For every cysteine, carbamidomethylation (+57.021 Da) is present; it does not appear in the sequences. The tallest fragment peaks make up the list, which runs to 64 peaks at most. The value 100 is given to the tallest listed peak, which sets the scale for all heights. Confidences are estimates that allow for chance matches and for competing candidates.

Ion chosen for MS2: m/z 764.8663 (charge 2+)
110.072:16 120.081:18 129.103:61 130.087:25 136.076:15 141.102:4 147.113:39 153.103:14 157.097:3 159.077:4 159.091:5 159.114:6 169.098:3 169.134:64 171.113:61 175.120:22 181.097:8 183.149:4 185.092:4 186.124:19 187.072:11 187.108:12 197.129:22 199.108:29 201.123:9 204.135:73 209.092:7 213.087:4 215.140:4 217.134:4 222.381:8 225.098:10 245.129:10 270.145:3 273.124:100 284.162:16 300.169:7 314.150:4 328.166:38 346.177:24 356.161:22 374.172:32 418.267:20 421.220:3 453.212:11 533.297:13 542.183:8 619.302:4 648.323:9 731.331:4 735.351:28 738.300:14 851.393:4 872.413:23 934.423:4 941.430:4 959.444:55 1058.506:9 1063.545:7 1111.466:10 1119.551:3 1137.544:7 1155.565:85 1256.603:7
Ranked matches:
  (fo)-FPTPVSHSDDLTGK | 0.85
Modifications: formylation on the N-terminus
Calculated mass: 1527.7205 Da
Intensity explained: 80%
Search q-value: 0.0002
Protein: Ribosomal protein (SMACR_06705, A0A8S8ZX73)
Position in protein: 134-147
Protein's organism: Sordaria macrospora
Order taken from the database: F1-P2, L11-T12
Explained peaks:
m/z 273.124: b2
m/z 1155.565: y11
m/z 204.135: y2
m/z 169.134: internal PV-CO
m/z 171.113: internal PT-CO
m/z 129.103: y1-H2O
m/z 959.444: y9
m/z 147.113: y1
m/z 374.172: b3
m/z 199.108: internal PT
m/z 735.351: y7
m/z 130.087: y1-NH3
m/z 346.177: a3
m/z 872.413: y8
m/z 356.161: b3-H2O
m/z 197.129: internal PV
m/z 418.267: y4
m/z 186.124: y2-H2O
m/z 120.081: F immonium
m/z 284.162: internal PVS
m/z 110.072: H immonium
m/z 533.297: y5
m/z 187.108: y2-NH3
m/z 453.212: b4-H2O
m/z 1111.466: b10
m/z 245.129: a2
m/z 225.098: internal SH
m/z 1058.506: y10
m/z 648.323: y6
m/z 181.097: internal PT-H2O
m/z 1256.603: y12
m/z 159.077: internal TG
m/z 941.430: y9-H2O
m/z 215.140: internal LT
m/z 421.220: internal PVSH

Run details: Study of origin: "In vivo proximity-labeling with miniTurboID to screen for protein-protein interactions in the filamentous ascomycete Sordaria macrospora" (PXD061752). Organism: Sordaria macrospora. Conditions of this sample: material: mycelium, biotin affinity-enriched proteins; medium: Biomalt maize medium. Cleavage enzyme: trypsin. Instrument = Q Exactive HF. Multiply charged fragments may be listed at their singly charged m/z, since the data were charge-deconvoluted.